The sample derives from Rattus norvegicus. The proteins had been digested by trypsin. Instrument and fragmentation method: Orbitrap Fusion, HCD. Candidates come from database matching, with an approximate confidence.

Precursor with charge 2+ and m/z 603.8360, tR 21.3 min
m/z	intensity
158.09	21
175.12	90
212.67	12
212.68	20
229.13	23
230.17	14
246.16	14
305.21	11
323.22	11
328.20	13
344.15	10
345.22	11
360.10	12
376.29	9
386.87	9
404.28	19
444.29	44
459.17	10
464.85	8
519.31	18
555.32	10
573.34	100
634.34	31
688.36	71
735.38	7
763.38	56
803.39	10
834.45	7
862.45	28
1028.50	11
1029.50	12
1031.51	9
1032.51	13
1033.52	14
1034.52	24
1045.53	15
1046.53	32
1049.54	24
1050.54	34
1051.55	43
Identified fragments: 175.12 y1; 246.16 y2; 345.22 y3; 444.29 y4; 573.34 y5; 688.36 y6; 803.39 y7; 404.28 b1; 519.31 b2; 634.34 b3; 763.38 b4; 862.45 b5; 158.09 y1-NH3; 229.13 y2-NH3; 328.20 y3-NH3; 555.32 y5-H2O; 376.29 a1; 735.38 a4; 834.45 a5; 344.15 int DEV; 360.10 int DDE; 459.17 int DDEV; 305.21 tag ion
Candidates:
1. [TMTpro]-VDDEVVAR | 0.99
Mods: a TMTpro tag on the N-terminus
Molecular formula: C45[13C]7H88N12[15N]2O18
Mass error: -0.2 ppm
Backbone bonds with an ion: 7 of 7
Protein's organism: Rattus norvegicus
Observed mass: 1205.657 Da
Order not shown by the fragments: none